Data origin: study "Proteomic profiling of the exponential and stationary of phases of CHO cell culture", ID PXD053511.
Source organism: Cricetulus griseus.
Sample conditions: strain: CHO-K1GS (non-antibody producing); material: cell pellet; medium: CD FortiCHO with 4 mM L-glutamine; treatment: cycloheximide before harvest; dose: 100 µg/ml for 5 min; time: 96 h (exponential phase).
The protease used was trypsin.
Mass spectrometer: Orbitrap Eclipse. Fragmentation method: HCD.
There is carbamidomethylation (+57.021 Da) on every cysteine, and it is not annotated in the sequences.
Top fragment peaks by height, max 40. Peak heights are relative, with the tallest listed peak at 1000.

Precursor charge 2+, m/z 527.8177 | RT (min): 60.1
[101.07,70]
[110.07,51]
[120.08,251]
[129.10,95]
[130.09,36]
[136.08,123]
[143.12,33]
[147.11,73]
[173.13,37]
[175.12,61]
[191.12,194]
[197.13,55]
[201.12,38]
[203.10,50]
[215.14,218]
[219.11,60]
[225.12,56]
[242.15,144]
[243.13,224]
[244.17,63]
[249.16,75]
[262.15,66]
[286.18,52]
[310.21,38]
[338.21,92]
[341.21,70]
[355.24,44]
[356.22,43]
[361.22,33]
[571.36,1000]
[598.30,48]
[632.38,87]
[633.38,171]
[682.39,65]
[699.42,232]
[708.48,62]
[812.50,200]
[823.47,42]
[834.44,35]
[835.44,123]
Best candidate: ELLQPLVSR [almost certain, 99%]
Mods: none
Molecular formula: C47H83N13O14
Precursor mass error: +2.5 ppm
Explained intensity: 60%
Bond coverage: 6 of 8
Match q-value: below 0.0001
Order taken from the database: E1-L2, P5-L6
What each peak is: 571.36 [y5] | 699.42 [y6] | 243.13 [b2] | 215.14 [a2] | 812.50 [y7] | 242.15 [int(LQ)] | 338.21 [b3-H2O] | 101.07 [imm(Q)] | 341.21 [y6-H2O++] | 262.15 [y2] | 682.39 [y6-NH3] | 175.12 [y1] | 225.12 [b2-H2O] | 286.18 [y5++] | 355.24 [int(LLQ)] | 356.22 [b3] | 310.21 [int(PLV)] | 361.22 [y3]